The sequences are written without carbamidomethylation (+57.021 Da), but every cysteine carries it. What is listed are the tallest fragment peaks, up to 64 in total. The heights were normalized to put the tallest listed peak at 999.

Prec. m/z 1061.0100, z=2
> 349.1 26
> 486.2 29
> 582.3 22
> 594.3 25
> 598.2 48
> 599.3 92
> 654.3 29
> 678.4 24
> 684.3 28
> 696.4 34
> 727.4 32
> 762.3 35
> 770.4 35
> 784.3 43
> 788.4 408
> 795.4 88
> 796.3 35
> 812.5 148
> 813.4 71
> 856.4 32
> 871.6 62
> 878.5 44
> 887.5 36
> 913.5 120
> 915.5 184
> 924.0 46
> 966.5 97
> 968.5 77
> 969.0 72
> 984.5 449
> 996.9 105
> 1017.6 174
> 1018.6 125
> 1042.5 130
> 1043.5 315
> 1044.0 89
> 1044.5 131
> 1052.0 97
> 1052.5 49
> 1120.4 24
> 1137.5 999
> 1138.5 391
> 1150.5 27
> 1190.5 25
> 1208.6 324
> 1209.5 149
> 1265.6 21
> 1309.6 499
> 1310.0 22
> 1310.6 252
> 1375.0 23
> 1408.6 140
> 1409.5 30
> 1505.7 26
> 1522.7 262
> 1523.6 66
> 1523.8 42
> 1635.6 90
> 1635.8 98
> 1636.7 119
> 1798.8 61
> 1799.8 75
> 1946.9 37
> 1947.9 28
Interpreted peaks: 598.2: y4, 727.4: y5, 856.4: y6, 1137.5: y9, 1208.6: y10, 1309.6: y11, 1408.6: y12, 1522.7: y13, 1635.8: y14, 1798.8: y15, 968.5: y16^2, 996.9: y17^2, 486.2: b4, 599.3: b5, 812.5: b7, 913.5: b8, 984.5: b9, 1265.6: b12, 1946.9: b17, 1120.4: y9-17, 1190.5: y10-18, 582.3: b5-17, 795.4: b7-17, 966.5: b9-18, 1150.5: b11-18, 1636.7: b15-18, 1799.8: b16-18, 784.3: a7, 1052.0: p-18^2, 796.3: b7-17 iso1, 813.4: b7 iso1, 1138.5: y9 iso1, 1209.5: y10 iso1, 1409.5: y12 iso1, 1523.6: y13 iso1, 1947.9: b17 iso1
Leading candidate: KGHYLNVTAPSPEEMYER
Certainty: secure
Calculated mass: 2119.9997 Da
Bond coverage: 13 of 17
Protein's organism: Acidithiobacillus caldus
Observed mass: 2120.005 Da

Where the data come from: Sample origin: Acidithiobacillus caldus. Proteins were digested with trypsin. MS instrument: LTQ Orbitrap Elite. Fragment masses are of low resolution, good to about 0.5 m/z.